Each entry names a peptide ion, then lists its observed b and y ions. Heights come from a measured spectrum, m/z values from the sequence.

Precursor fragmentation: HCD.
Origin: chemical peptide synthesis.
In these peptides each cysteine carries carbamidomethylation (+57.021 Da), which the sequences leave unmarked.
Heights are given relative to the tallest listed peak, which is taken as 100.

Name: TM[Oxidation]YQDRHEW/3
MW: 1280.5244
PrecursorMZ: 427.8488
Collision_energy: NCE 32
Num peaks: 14
205.0972 84 y1
249.0903 35 b2
334.1397 10 y2
406.1738 12 b6++
435.6963 20 y6++
471.1987 22 y3
474.7032 14 b7++
517.2280 100 y7++
590.7457 24 y8++
627.2997 33 y4
742.3267 97 y5
811.3403 12 b6
870.3853 88 y6
1033.4486 11 y7

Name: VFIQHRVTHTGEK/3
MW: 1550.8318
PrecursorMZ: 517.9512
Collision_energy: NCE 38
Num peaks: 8
147.1128 68 y1
247.1441 42 b2
333.1768 41 y3
434.2245 20 y4
532.7834 41 y9++
596.8127 50 y10++
653.3547 100 y11++
726.8890 65 y12++

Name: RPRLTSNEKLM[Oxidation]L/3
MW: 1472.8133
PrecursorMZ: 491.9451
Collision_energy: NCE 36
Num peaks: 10
132.1019 19 y1
205.6348 6 b3++
254.1611 6 b2
279.1373 11 y2
356.2166 5 b6++
413.2381 17 b7++
477.7594 50 b8++
541.8069 100 b9++
598.3489 23 b10++
825.4689 6 b7

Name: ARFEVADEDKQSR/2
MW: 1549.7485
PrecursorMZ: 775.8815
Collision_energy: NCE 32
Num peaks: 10
175.1190 22 y1
228.1455 15 b2
504.2565 16 b4
518.3045 100 y4
762.3741 46 y6
789.3890 72 b7
948.4381 16 y8
1033.4585 85 b9
1047.5065 15 y9
1323.6176 21 y11

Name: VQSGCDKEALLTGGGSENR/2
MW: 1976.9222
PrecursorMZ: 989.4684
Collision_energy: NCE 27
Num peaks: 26
175.1190 7 y1
228.1343 16 b2
289.1619 14 y2
315.1663 9 b3
619.2794 8 y6
647.2454 9 b6
666.3493 11 y13++
676.3009 35 y7
775.3403 15 b7
777.3486 63 y8
832.3889 20 y16++
875.9048 100 y17++
890.4326 50 y9
904.3829 28 b8
939.9341 26 y18++
975.4200 17 b9
1003.5167 39 y10
1074.5538 49 y11
1088.5040 31 b10
1201.5881 18 b11
1203.5964 60 y12
1302.6359 9 b12
1331.6914 35 y13
1446.7183 18 y14
1606.7489 8 y15
1750.8025 33 y17

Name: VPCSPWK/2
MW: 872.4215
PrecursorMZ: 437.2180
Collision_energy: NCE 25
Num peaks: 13
147.1128 3 y1
197.1284 3 b2
333.1921 1 y2
339.1574 1 y5++
357.1591 1 b3
387.6838 100 y6++
430.2449 3 y3
444.1911 1 b4
517.2769 3 y4
541.2439 1 b5
677.3076 14 y5
727.3232 1 b6
774.3604 26 y6

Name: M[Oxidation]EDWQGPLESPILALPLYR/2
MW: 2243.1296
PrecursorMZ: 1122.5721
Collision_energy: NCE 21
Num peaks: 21
175.1190 29 y1
277.0853 4 b2
338.1823 6 y2
392.1122 9 b3
548.3191 100 y4
578.1915 12 b4
661.4032 31 y5
706.2501 30 b5
732.4403 26 y6
763.2715 13 b6
845.5244 11 y7
973.4084 7 b8
1055.6611 29 y9
1102.4509 17 b9
1142.6932 36 y10
1189.4830 6 b10
1271.7358 12 y11
1481.8727 14 y13
1538.8940 23 y14
1583.7410 7 b14
1696.8251 7 b15

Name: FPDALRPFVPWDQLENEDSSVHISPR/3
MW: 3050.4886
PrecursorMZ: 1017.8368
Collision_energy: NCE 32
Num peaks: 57
175.1190 11 y1
245.1284 11 b2
272.1717 22 y2
305.1770 18 y5++
354.7112 2 y6++
359.2037 72 y3
360.1554 5 b3
398.2272 3 y7++
399.2189 2 b7++
431.1925 4 b4
441.7432 11 y8++
472.2878 30 y4
472.7531 2 b8++
522.2873 11 b9++
544.2766 3 b5
563.7780 3 y10++
570.8137 4 b10++
609.3467 46 y5
620.7994 7 y11++
663.8533 2 b11++
685.3207 6 y12++
700.3777 20 b6
708.4152 10 y6
721.3668 15 b12++
741.8628 4 y13++
785.3961 17 b13++
795.4471 13 y7
805.8921 3 y14++
841.9381 8 b14++
863.4056 2 y15++
882.4792 33 y8
906.4594 3 b15++
944.4988 11 b8
956.4452 2 y16++
963.4809 2 b16++
997.5061 35 y9
1004.9716 15 y17++
1028.0022 2 b17++
1043.5673 100 b9
1126.5487 22 y10
1140.6200 2 b10
1176.5664 2 y20++
1240.5917 43 y11
1254.6169 3 y21++
1290.6113 8 b22++
1326.6993 11 b11
1346.6775 3 y23++
1369.6343 40 y12
1404.1910 3 y24++
1441.7263 28 b12
1452.7174 2 y25++
1482.7183 12 y13
1569.7849 7 b13
1610.7769 3 y14
1682.8689 4 b14
1725.8038 4 y15
1811.9115 3 b15

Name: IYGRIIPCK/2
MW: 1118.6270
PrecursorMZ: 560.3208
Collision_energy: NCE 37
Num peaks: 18
147.1128 33 y1
245.6423 2 b4++
277.1547 6 b2
302.1843 5 b5++
307.1435 48 y2
334.1761 1 b3
358.7263 3 b6++
404.1962 86 y3
407.2527 3 b7++
490.2773 53 b4
503.7787 9 y8++
517.2803 3 y4
603.3613 64 b5
716.4454 100 b6
813.4981 4 b7
843.4869 36 y7
973.5288 11 b8
1006.5502 46 y8